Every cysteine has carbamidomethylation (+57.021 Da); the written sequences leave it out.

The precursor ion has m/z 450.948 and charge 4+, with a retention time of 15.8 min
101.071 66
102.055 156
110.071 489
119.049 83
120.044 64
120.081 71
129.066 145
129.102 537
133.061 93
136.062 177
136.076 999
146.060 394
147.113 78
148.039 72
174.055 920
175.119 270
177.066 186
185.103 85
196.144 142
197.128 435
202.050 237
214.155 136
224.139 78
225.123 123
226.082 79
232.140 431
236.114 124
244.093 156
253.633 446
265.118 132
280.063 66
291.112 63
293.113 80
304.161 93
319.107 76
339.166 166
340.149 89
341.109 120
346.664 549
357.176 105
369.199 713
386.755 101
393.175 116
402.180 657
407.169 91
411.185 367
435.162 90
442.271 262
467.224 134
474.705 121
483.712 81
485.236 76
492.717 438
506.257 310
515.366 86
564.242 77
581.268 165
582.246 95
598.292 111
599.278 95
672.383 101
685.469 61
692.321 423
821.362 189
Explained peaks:
175.119: y1
232.140: y2
369.199: y3
185.103: y3^2
506.257: y4
253.633: y4^2
692.321: y6
346.664: y6^2
821.362: y7
411.185: y7^2
492.717: y8^2
357.176: b3
485.236: b4
599.278: b5
402.180: y7-H2O^2
483.712: y8-H2O^2
224.139: b2-H2O
225.123: b2-NH3
339.166: b3-H2O
340.149: b3-NH3
467.224: b4-H2O
581.268: b5-H2O
582.246: b5-NH3
101.071: a1
214.155: a2
244.093: int DQ
265.118: int YE-CO
293.113: int YE
102.055: E immonium
110.071: H immonium
136.076: Y immonium
Peptide: QIDQNW(diox)YEGEHHGR [90%]
Modified residues: dioxidation on W6 | Calculated mass: 1799.7612 Da | Matched intensity: 60% | Bonds covered: 10 of 13 | Species: Homo sapiens | Precursor neutral mass: 1799.763 Da | Residues whose order the peaks leave open: Q1-D3, G9-E10

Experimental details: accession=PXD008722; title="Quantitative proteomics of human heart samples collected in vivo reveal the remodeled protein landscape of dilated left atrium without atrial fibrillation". Taxon: Homo sapiens. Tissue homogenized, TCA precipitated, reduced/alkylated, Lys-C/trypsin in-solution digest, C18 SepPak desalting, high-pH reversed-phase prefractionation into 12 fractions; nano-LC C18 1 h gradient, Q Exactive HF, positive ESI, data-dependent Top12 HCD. Conditions of this sample: material: right atrium biopsy; clinical group: mitral valve regurgitation; fraction: 7. The protein sample was treated with trypsin for digestion. Fragmentation = HCD.